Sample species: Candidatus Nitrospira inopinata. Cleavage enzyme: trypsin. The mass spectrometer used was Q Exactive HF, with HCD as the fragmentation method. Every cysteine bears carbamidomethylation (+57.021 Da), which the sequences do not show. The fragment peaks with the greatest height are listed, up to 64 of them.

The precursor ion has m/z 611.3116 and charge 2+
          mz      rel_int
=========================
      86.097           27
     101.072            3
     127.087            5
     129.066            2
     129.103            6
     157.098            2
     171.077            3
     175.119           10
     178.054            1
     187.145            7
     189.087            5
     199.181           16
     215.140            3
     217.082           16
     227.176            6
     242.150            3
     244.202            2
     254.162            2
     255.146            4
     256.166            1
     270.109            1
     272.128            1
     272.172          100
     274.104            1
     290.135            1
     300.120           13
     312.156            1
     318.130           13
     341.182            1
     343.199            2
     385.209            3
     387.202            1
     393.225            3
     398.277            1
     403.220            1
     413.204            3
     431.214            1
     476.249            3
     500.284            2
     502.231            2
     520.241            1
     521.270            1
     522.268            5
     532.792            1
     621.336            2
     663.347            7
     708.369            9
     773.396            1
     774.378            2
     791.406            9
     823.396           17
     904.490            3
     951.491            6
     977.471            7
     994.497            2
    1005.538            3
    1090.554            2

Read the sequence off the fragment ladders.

The precursor at m/z 611.3116 with charge 2+ has a neutral mass of 1220.609 Da.

The y ions, taken from the C-terminus, build up from water plus a proton (19.018):
y1 175.119: +156.101 = R
y2 272.172: +97.053 = P
y3 387.202: +115.030 = D
y4 500.284: +113.082 = L/I
y5 663.347: +163.063 = Y
y6 791.406: +128.059 = Q
y7 904.490: +113.084 = L/I
y8 1005.538: +101.048 = T
Remaining mass between the last y ion and MH+: 216.08 = a gap, perhaps D + T, or E + S

From a start of one proton (1.007), the b ions read from the N-terminal end:
b2 217.082: +216.075 = a gap, perhaps D + T, or E + S
b3 318.130: +101.048 = T
b4 431.214: +113.084 = L/I

Sequence with mass gaps: (216.075 Da)TLQYLDPR. Leu and Ile weigh the same, so both are written L.

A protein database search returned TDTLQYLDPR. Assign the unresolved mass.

- TD: calculated 216.075, observed 216.075
Peptide mass: 1220.604 Da (calculated).

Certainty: 99%
Fragment ions: 86.097 [immonium L/I]; 101.072 [immonium Q]; 175.119 [y1]; 187.145 [TL-CO internal]; 189.087 [a2]; 215.140 [TL internal]; 217.082 [b2]; 242.150 [LQ internal]; 254.162 [y2-H2O]; 255.146 [y2-NH3]; 272.172 [y2]; 290.135 [a3]; 300.120 [b3-H2O]; 318.130 [b3]; 343.199 [TLQ internal]; 387.202 [y3]; 403.220 [a4]; 413.204 [b4-H2O]; 431.214 [b4]; 500.284 [y4]; 520.241 [QYLD internal]; 663.347 [y5]; 773.396 [y6-H2O]; 774.378 [y6-NH3]; 791.406 [y6]; 904.490 [y7]; 1005.538 [y8]